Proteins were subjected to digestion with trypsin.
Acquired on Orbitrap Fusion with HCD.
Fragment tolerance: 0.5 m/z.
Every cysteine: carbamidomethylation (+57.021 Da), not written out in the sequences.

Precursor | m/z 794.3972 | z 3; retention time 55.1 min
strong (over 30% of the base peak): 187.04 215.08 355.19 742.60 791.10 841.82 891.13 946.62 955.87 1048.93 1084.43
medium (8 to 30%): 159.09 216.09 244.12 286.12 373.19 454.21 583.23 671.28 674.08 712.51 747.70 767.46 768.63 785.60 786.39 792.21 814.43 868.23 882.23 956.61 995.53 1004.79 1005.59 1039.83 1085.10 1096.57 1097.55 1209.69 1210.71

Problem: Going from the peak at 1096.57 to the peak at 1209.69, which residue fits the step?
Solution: They sit 113.12 apart, and that matches leucine or isoleucine (L/I) (residue mass 113.08).

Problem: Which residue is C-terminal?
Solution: Arginine (R)

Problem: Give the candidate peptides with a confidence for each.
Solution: DVASVEVTPHHLTIDGTEAYAR
Conf.: near certain

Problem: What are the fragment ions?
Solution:
m/z 767.46: y7
m/z 995.53: y9
m/z 1096.57: y10
m/z 1209.69: y11
m/z 674.08: y12 2+
m/z 742.60: y13 2+
m/z 791.10: y14 2+
m/z 841.82: y15 2+
m/z 891.13: y16 2+
m/z 955.87: y17 2+
m/z 1048.93: y19 2+
m/z 1084.43: y20 2+
m/z 215.08: b2
m/z 286.12: b3
m/z 373.19: b4
m/z 946.62: y17-H2O 2+
m/z 355.19: b4-H2O
m/z 454.21: b5-H2O
m/z 583.23: b6-H2O
m/z 187.04: a2
m/z 1097.55: y10 iso1
m/z 1210.71: y11 iso1

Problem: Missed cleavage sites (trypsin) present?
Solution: Zero missed sites.